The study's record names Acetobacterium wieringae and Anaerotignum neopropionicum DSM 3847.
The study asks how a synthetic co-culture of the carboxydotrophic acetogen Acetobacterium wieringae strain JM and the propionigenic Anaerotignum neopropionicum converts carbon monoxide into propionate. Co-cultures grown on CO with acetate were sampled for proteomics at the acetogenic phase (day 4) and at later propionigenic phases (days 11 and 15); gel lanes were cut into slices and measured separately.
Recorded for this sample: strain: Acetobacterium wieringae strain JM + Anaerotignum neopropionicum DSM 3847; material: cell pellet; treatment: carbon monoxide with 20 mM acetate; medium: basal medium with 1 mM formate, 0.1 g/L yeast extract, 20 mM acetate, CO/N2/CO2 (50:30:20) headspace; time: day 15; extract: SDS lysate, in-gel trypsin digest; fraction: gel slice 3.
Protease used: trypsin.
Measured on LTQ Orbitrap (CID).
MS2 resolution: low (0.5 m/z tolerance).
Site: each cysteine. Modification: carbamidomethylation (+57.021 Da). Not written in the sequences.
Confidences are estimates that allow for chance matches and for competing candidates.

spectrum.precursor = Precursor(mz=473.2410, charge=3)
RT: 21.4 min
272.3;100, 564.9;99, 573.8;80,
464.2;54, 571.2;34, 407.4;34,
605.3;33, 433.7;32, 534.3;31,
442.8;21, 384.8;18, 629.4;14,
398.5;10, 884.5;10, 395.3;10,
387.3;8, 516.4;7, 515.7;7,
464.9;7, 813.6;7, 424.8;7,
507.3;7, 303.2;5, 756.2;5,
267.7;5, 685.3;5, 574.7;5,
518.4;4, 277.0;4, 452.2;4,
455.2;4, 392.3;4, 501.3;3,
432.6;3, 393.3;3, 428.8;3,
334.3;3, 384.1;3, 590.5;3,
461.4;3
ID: KSLGENPSAFDPR
Reliability: 99%
Next best: none
PTMs: none | Chemical formula: C61H96N18O21 | Share of listed intensity explained: 68% | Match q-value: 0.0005 | Protein: Fructose-bisphosphate aldolase (fba, A0A136WE92) | Position in protein: 274-286 | Residues the ladder does not order: K1-E5, P7-S8, P12-R13
Marked peaks:
267.7 y4++
272.3 y2+
303.2 y5++
387.3 y3+
395.3 y7++
398.5 b8-H2O++
407.4 b8++
442.8 b9++
452.2 y8++
534.3 y4+
564.9 b11-H2O++
573.8 b11++
605.3 y5+
629.4 b6+
813.6 b8+
884.5 b9+